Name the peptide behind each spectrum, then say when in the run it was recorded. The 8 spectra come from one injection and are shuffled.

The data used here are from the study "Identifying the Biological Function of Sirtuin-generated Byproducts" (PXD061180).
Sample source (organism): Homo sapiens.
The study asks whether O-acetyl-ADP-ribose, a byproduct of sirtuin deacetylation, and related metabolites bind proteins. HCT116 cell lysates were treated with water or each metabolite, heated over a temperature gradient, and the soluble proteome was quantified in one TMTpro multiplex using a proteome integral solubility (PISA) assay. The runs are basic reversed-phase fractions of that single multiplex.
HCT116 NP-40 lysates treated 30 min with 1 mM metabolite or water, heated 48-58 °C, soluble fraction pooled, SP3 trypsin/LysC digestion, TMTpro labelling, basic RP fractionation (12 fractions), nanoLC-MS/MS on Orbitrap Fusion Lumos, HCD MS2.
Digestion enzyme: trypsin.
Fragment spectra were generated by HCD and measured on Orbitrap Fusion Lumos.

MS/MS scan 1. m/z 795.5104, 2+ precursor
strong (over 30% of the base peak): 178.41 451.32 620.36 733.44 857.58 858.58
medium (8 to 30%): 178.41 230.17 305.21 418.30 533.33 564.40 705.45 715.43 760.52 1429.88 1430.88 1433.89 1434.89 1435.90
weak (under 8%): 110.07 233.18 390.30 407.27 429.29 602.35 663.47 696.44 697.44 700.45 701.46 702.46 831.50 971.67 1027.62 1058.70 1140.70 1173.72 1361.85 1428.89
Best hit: [TMTpro]-LDSLPPVIK[TMTpro], probability 0.99
What each peak is: 305.21 = tag ion | 390.30 = a1 | 407.27 = internal LPPV | 418.30 = b1 | 429.29 = y5^2 | 451.32 = y1 | 533.33 = b2 | 564.40 = y2 | 602.35 = b3-18 | 620.36 = b3 | 663.47 = y3 | 705.45 = a4 | 715.43 = b4-18 | 733.44 = b4 | 760.52 = y4 | 857.58 = y5
Recorded at 71.1 min

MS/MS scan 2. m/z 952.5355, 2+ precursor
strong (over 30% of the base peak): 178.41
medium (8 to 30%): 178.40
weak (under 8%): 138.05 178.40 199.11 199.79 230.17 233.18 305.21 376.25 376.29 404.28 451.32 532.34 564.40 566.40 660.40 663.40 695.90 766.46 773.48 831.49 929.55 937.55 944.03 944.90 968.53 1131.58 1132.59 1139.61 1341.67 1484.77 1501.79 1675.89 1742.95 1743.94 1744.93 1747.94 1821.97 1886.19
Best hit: [TMTpro]-VQQIYSDSDLK[TMTpro], probability 0.99
What each peak is: 305.21 = tag ion | 376.29 = a1 | 404.28 = b1 | 451.32 = y1 | 532.34 = b2 | 564.40 = y2 | 660.40 = b3 | 766.46 = y4 | 773.48 = b4 | 944.03 = p-17^2 | 968.53 = y6 | 1131.58 = y7
Recorded at 39.3 min

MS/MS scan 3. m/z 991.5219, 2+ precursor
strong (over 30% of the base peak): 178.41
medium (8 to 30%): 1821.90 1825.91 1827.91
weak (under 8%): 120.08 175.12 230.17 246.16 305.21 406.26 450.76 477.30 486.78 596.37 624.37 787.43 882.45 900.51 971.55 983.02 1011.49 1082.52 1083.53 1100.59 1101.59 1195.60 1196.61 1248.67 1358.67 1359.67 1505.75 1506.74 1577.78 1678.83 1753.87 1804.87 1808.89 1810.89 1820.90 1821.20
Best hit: [TMTpro]-TAFYLAEFFVNEAR, probability 0.99
What each peak is: 120.08 = Imm-F | 175.12 = y1 | 246.16 = y2 | 305.21 = tag ion | 406.26 = b1 | 477.30 = b2 | 596.37 = a3 | 624.37 = b3 | 787.43 = b4 | 882.45 = y7 | 900.51 = b5 | 971.55 = b6 | 1011.49 = y8 | 1082.52 = y9 | 1100.59 = b7 | 1195.60 = y10 | 1358.67 = y11 | 1505.75 = y12
Recorded at 84.7 min

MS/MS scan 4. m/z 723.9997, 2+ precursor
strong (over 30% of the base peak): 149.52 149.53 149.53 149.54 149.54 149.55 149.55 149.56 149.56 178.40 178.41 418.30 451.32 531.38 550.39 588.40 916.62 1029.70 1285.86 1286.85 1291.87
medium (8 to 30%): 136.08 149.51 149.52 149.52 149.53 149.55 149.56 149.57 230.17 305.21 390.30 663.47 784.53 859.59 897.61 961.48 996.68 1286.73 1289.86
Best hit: [TMTpro]-LLGPVLVK[TMTpro], probability 0.99
What each peak is: 305.21 = tag ion | 390.30 = a1 | 418.30 = b1 | 451.32 = y1 | 531.38 = b2 | 550.39 = y2 | 588.40 = b3 | 663.47 = y3 | 784.53 = b5 | 859.59 = y5 | 897.61 = b6 | 916.62 = y6 | 996.68 = b7 | 1029.70 = y7
Recorded at 79.7 min

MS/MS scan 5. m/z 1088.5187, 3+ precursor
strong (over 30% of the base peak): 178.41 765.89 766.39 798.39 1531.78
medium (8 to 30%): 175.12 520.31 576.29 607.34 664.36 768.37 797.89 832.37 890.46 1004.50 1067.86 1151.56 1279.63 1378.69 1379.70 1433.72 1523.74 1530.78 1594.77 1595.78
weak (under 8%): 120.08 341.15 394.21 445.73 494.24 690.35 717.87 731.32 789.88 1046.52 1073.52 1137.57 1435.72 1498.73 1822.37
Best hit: [TMTpro]-SGASGPENFQVGSM[Oxidation]PPAQQQITSGQM[Oxidation]HR, probability 0.99
What each peak is: 120.08 = Imm-F | 175.12 = y1 | 341.15 = internal PEN | 394.21 = internal PPAQ | 520.31 = b3 | 607.34 = b4 | 664.36 = b5 | 731.32 = y6 | 765.89 = y14-64^2 | 766.39 = y14-64^2 M+1 | 768.37 = y7-64 | 797.89 = y14^2 | 798.39 = y14^2 M+1 | 832.37 = y7 | 890.46 = b7 | 1004.50 = b8 | 1073.52 = y9 | 1137.57 = y10-64 | 1151.56 = b9 | 1279.63 = b10 | 1378.69 = b11 | 1379.70 = b11 M+1 | 1433.72 = y13-64 | 1435.72 = b12 | 1530.78 = y14-64 | 1594.77 = y14 | 1595.78 = y14 M+1
Recorded at 18.9 min

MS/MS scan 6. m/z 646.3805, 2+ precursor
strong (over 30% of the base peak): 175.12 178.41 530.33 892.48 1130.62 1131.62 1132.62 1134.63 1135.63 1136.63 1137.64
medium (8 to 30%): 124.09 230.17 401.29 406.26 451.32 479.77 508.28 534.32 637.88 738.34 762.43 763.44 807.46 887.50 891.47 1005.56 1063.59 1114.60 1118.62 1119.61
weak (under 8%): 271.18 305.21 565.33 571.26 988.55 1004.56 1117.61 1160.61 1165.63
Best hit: [TMTpro]-TQIDELLR, probability 0.99
What each peak is: 175.12 = y1 | 271.18 = y2-17 | 305.21 = tag ion | 401.29 = y3 | 406.26 = b1 | 530.33 = y4 | 534.32 = b2 | 762.43 = b4 | 891.47 = b5 | 1004.56 = b6
Recorded at 44.8 min

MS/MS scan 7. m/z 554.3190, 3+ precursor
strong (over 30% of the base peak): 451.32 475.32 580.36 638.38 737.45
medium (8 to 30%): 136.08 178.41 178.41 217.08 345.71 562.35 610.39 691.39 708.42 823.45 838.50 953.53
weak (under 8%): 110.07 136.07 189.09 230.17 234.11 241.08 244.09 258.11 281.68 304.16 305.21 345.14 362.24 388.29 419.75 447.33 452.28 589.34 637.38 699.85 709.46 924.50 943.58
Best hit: [TMTpro]-GLYVTDQEK[TMTpro], probability 0.99
What each peak is: 136.08 = Imm-Y | 189.09 = internal TD-28 | 217.08 = internal TD | 244.09 = internal DQ | 258.11 = internal QE | 281.68 = y2-18^2 | 305.21 = tag ion | 345.14 = internal TDQ | 345.71 = y3-18^2 | 362.24 = b1 | 447.33 = a2 | 451.32 = y1 | 475.32 = b2 | 562.35 = y2-18 | 580.36 = y2 | 610.39 = a3 | 638.38 = b3 | 691.39 = y3-17 | 708.42 = y3 | 709.46 = a4 | 737.45 = b4 | 823.45 = y4 | 838.50 = b5 | 924.50 = y5 | 953.53 = b6
Recorded at 26.8 min

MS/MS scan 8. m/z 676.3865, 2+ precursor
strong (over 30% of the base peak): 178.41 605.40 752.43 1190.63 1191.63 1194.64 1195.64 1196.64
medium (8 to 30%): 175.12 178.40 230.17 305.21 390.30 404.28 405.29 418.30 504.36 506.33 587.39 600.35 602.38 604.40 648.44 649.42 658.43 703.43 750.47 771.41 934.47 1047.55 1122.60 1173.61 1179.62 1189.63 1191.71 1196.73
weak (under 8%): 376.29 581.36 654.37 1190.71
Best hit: [TMTpro]-LYGNPNTLR, probability 0.99
What each peak is: 175.12 = y1 | 305.21 = tag ion | 390.30 = a1 | 418.30 = b1 | 581.36 = b2 | 600.35 = y5 | 752.43 = b4 | 771.41 = y7 | 934.47 = y8
Recorded at 21.4 min